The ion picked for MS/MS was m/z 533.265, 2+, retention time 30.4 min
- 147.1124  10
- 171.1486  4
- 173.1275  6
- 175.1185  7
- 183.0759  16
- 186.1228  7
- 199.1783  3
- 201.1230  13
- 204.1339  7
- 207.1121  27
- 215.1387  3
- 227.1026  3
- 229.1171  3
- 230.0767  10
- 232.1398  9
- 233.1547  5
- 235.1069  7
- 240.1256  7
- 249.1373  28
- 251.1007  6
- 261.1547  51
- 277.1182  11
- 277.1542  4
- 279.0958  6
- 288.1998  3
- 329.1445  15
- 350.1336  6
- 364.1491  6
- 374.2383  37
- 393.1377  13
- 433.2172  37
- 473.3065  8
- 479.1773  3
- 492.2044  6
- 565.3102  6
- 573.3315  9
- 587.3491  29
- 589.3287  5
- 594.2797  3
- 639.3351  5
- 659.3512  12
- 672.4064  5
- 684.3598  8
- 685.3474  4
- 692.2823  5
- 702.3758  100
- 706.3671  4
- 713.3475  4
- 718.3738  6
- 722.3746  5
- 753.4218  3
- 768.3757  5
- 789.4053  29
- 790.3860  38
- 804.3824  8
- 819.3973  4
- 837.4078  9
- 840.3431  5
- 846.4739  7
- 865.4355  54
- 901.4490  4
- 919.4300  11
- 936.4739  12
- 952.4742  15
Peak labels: y1 +K (147.1124), y2 +G (204.1339), y3 +G (261.1547), y4 +I (374.2383), y5 +V (473.3065), y6 +N (587.3491), y7 +D (702.3758), y8 +Y (865.4355), y9 +A (936.4739), b3 +(+42.01)-SAY (364.1491), b4 +D (479.1773), b6 +NV (692.2823), y2-H2O (186.1228), y7-H2O (684.3598), y7-NH3 (685.3474), b2-H2O (183.0759), int(AY-CO) (207.1121), int(DN) (230.0767), int(AY) (235.1069), int(YD-CO) (251.1007), int(YD) (279.0958), int(DNV) (329.1445), int(AYD) (350.1336), int(YDN) (393.1377), int(YDNV) (492.2044)
Best hit: (+42.01)-SAYDNVIGGK (confident)
Modified residues: acetylation on the N-terminus
Monoisotopic mass: 1064.5138 Da
Explained intensity: 57%
Measured neutral mass: 1064.515 Da

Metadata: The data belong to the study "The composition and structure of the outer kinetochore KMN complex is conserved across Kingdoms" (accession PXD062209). Source organism: Arabidopsis thaliana. Affinity purification coupled to mass spectrometry in Arabidopsis cell suspension cultures was used to define the composition of the outer kinetochore KMN complex in plants. DSN1, CSM1 (N- and C-terminal GSrhino fusions) and KNL1 (N-terminal fusion) served as baits, each purified in triplicate. Interactors were filtered against a large control AP-MS dataset of non-related baits. Proteins were subjected to digestion with trypsin. Acquisition was done on Q Exactive.